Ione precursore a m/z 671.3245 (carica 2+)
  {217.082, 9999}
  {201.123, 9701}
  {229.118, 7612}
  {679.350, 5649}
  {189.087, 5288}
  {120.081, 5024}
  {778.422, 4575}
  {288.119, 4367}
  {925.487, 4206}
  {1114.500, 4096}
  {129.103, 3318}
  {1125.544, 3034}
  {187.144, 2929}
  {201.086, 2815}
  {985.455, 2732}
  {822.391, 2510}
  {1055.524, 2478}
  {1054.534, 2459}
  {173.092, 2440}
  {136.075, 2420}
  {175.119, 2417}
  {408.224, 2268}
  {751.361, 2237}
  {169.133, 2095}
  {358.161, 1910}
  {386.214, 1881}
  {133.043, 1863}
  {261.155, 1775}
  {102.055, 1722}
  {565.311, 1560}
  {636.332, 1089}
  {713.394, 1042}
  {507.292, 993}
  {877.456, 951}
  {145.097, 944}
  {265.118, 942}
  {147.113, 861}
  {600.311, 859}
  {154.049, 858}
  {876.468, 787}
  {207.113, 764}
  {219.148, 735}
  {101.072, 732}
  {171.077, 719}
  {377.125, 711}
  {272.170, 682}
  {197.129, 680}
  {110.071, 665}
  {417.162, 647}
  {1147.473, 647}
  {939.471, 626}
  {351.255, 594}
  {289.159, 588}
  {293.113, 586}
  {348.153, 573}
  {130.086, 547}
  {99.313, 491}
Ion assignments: y1 = 175.119; y4 = 565.311; y5 = 679.350; y6 = 778.422; y7 = 925.487; y8 = 1054.534; b2 = 217.082; b3 = 288.119; b4 = 417.162; a2 = 189.087; internal AEF = 348.153; immonium Q = 101.072; immonium E = 102.055; immonium F = 120.081; immonium Y = 136.075
Top hit: SEAEFVNYQVR - almost certain
Elemental formula: C59H88N16O20 | Calculated mass: 1340.6361 Da | Precursor mass error: -1.2 ppm | Intensity explained: 40% | Cleavages seen: 7 of 10 | Neutral mass: 1340.634 Da
Further peaks fit a co-eluting peptide: VEEYADEVFNK, charge 2, m/z 671.81; its peaks: y1 = 147.113; b2 = 229.118; y2 = 261.155; b3 = 358.161; y3 = 408.224; y4 = 507.292; y5 = 636.332; y6 = 751.361; y9 = 1114.500

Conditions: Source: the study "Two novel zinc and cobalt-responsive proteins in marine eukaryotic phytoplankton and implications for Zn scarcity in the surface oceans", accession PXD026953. Sample details: organism: Thalassiosira pseudonana; strain: CCMP1335; material: whole cells; treatment: zinc added (no cobalt); time: log phase; medium: EDTA-buffered trace metal seawater medium. Proteins were cut into peptides with trypsin. Acquired on Q Exactive.